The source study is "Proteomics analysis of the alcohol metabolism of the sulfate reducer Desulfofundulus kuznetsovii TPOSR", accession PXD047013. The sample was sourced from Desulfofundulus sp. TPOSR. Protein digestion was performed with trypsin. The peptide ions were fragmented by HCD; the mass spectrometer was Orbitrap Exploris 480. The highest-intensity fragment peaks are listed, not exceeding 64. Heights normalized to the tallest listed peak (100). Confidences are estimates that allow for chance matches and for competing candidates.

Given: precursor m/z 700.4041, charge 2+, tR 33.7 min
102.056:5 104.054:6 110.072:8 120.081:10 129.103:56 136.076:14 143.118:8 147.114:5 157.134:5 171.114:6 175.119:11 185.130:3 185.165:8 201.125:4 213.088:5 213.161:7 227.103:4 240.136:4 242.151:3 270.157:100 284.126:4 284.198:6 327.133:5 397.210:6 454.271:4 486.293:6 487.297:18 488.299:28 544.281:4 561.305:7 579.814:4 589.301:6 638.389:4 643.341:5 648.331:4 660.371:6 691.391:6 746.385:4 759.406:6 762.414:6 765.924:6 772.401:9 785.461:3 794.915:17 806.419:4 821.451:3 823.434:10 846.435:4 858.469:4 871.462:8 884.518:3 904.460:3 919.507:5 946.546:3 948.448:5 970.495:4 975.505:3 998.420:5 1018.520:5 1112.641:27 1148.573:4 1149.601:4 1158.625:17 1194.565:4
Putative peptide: KLPDALFVIDP[Oxidation]R
Est. probability: 90%
Modified residues: oxidation on P11
Calculated mass: 1398.7871 Da
Precursor mass error: +4.7 ppm
Intensity explained: 35%
Backbone bonds with an ion: 7 of 11
Observed mass: 1398.794 Da
Ions assigned: imm(F) = 120.081; y_1 = 175.119; y_2-H2O = 270.157; b_4 = 454.271; y_10 2+ = 579.814; b_6 = 638.389; parent-H2O 2+ = 691.391; y_6 = 762.414; b_7 = 785.461; y_7-NH3 = 858.469; b_8 = 884.518; y_8 = 946.546; b_10 = 1112.641; y_10 = 1158.625